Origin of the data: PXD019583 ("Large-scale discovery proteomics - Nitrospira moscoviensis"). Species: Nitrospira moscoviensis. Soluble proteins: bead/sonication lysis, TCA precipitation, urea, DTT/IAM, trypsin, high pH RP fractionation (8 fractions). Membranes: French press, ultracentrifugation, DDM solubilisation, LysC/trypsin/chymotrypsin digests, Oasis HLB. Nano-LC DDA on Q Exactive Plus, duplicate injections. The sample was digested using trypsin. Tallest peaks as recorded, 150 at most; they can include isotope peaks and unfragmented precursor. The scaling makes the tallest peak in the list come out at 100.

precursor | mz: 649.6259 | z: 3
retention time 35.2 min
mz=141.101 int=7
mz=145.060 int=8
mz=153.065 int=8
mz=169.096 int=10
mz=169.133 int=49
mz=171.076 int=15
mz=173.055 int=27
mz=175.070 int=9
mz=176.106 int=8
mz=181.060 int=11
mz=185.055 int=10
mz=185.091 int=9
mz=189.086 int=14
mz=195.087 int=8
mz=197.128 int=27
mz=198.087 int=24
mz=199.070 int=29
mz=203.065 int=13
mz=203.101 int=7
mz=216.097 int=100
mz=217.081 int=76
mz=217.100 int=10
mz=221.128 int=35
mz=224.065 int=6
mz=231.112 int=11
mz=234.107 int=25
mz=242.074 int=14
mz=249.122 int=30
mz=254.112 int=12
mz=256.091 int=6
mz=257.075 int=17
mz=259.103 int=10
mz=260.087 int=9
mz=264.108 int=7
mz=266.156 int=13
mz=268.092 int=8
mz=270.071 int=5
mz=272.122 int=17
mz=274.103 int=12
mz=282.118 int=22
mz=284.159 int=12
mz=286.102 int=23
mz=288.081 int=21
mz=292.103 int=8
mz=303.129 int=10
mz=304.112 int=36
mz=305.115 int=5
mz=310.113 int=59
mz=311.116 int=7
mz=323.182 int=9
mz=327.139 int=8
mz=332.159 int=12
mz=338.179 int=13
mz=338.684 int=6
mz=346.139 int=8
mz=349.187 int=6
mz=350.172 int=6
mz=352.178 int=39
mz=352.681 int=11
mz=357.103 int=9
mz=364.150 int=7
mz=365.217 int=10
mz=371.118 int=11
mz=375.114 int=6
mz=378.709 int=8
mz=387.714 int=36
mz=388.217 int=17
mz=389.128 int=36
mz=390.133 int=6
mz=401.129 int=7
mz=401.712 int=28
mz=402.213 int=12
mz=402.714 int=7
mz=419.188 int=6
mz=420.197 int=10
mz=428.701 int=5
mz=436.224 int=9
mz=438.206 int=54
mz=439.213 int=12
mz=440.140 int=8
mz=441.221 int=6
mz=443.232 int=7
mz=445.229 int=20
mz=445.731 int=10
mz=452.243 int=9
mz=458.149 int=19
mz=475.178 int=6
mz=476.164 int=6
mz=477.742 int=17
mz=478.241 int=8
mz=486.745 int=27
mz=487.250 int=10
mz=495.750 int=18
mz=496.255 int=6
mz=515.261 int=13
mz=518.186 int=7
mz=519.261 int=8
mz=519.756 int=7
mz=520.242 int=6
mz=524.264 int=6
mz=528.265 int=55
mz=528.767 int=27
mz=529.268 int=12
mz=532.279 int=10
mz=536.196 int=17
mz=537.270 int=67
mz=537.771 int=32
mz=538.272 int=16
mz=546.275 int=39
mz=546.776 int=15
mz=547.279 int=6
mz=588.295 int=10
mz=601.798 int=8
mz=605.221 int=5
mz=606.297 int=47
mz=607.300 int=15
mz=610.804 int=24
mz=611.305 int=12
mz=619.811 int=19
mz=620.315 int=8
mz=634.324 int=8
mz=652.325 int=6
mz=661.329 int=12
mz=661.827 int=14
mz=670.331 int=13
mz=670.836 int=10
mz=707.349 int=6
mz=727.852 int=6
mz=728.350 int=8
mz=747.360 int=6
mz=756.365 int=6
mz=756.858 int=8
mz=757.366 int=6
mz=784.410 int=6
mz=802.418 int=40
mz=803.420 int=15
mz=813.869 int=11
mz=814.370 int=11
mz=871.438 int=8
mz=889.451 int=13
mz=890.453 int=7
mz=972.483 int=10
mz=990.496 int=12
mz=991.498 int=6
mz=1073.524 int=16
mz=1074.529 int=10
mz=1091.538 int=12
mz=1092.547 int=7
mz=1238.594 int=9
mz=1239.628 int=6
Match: N[+0.9840]GHKPAPVSTTFTDGDSQS
Confidence: 98%
Modified residues: deamidation on N1
Elemental formula: C81H123N23O33
Monoisotopic mass: 1945.8654 Da
Backbone bonds with an ion: 14 of 18
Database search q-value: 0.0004
Protein: Uncharacterized protein (NITMOv2_4574, A0A0K2GK18)
Protein's organism: Nitrospira moscoviensis
Peak labels:
- 141.101: PA-CO internal
- 145.060: a2
- 169.096: PA internal
- 169.133: PV-CO internal
- 171.076: ST-H2O internal
- 173.055: b2
- 175.070: DS-CO internal
- 185.055: DS-H2O internal
- 185.091: TT-H2O internal
- 189.086: ST internal
- 195.087: GH internal
- 197.128: PV internal
- 203.065: DS internal
- 203.101: TT internal
- 216.097: y2-H2O
- 217.081: y2-NH3
- 217.100: y2-H2O isotope
- 221.128: TF-CO internal
- 231.112: TF-H2O internal
- 234.107: y2
- 242.074: GDS-H2O internal
- 249.122: TF internal
- 256.091: TDG-H2O internal
- 260.087: GDS internal
- 274.103: TDG internal
- 282.118: a3
- 284.159: PVS internal
- 288.081: DGD internal
- 292.103: b3-H2O
- 303.129: y3-H2O
- 304.112: y3-NH3
- 305.115: y3-NH3 isotope
- 310.113: b3
- 311.116: b3 isotope
- 323.182: GHK internal
- 332.159: TTF-H2O internal
- 346.139: FTD-H2O internal
- 350.172: TTF internal
- 352.178: b7^2+
- 352.681: b7^2+ isotope
- 364.150: FTD internal
- 365.217: PAPV internal
- 375.114: DGDS internal
- 389.128: TDGD internal
- 390.133: TDGD internal isotope
- 401.712: b8^2+
- 402.213: b8^2+ isotope
- 402.714: b8^2+ 2nd isotope
- 420.197: b4-H2O
- 436.224: b9-H2O^2+
- 438.206: b4
- 439.213: b4 isotope
- 445.229: b9^2+
- 445.731: b9^2+ isotope
- 475.178: y5-H2O
- 476.164: y5-NH3
- 486.745: b10-H2O^2+
- 487.250: b10-H2O^2+ isotope
- 495.750: b10^2+
- 496.255: b10^2+ isotope
- 537.270: b11-H2O^2+
- 537.771: b11-H2O^2+ isotope
- 538.272: b11-H2O^2+ 2nd isotope
- 546.275: b11^2+
- 546.776: b11^2+ isotope
- 547.279: b11^2+ 2nd isotope
- 606.297: b6
- 607.300: b6 isotope
- 610.804: b12-H2O^2+
- 611.305: b12-H2O^2+ isotope
- 619.811: b12^2+
- 620.315: b12^2+ isotope
- 661.329: b13-H2O^2+
- 661.827: b13-H2O^2+ isotope
- 670.331: b13^2+
- 670.836: b13^2+ isotope
- 727.852: b14^2+
- 728.350: b14^2+ isotope
- 784.410: b8-H2O
- 802.418: b8
- 803.420: b8 isotope
- 813.869: b16^2+
- 814.370: b16^2+ isotope
- 871.438: b9-H2O
- 889.451: b9
- 890.453: b9 isotope
- 972.483: b10-H2O
- 990.496: b10
- 991.498: b10 isotope
- 1073.524: b11-H2O
- 1074.529: b11-H2O isotope
- 1091.538: b11
- 1092.547: b11 isotope